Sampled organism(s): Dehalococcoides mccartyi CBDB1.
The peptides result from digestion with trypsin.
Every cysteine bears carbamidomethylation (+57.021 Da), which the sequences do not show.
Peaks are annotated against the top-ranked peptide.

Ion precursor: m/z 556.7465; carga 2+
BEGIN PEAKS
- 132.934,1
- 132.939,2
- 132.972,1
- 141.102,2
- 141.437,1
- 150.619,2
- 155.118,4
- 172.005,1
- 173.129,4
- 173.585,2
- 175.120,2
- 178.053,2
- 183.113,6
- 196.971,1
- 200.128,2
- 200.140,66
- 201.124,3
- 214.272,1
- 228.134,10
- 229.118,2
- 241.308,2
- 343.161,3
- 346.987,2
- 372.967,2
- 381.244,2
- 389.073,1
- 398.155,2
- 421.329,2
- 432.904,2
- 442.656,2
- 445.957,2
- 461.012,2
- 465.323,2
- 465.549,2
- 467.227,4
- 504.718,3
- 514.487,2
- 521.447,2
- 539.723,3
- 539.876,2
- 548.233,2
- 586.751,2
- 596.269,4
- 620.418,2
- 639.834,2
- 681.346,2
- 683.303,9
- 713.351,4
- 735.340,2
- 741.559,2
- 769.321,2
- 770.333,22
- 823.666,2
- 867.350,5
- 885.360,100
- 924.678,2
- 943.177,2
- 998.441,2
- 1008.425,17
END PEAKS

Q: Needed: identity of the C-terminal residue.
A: R, arginine.

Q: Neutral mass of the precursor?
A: Using (m/z − 1.00728) × 2, the mass is 1111.478 Da.

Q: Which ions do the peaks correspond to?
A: 175.120 [y1] | 200.140 [a2] | 201.124 [int. ID-CO] | 228.134 [b2] | 229.118 [int. ID] | 343.161 [b3] | 467.227 [y3] | 548.233 [p-NH3²⁺] | 596.269 [y4] | 683.303 [y5] | 770.333 [y6] | 867.350 [y7-H2O] | 885.360 [y7] | 998.441 [y8]

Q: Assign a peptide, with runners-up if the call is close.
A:
- NIDSSEYER (99%)

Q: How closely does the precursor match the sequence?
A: Since the calculated m/z is 556.7464, the error works out to +0.2 ppm.

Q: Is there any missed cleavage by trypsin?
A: No missed sites.

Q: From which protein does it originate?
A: Chorismate synthase (aroC, Q3ZZI6), residues 88 to 96.

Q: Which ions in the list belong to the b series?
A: b2 and b3.